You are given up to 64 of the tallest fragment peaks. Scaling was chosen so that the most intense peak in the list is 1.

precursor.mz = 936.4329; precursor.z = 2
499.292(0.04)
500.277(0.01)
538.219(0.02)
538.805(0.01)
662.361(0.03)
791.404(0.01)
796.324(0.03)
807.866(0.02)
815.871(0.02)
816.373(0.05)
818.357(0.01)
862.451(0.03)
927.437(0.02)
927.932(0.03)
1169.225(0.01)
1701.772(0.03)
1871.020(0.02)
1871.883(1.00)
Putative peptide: [+57.0215]-LAKEYEATLEEC[+57.0215]C[+57.0215]AK [0.35]
Measured neutral mass: 1870.851 Da
Annotation:
538.219 y4+
815.871 y13++
1701.772 y14+
499.292 b4+
662.361 b5+
791.404 b6+
862.451 b7+
927.437 prec-H2O++
927.932 prec-NH3++
1871.883 prec+

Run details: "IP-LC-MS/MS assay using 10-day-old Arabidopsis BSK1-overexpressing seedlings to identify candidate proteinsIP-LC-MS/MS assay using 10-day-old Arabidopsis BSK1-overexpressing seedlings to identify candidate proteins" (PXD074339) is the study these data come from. The sample was prepared from Arabidopsis thaliana. Digestion protease: trypsin. Instrument used: timsTOF Pro. Fragmentation used: CID.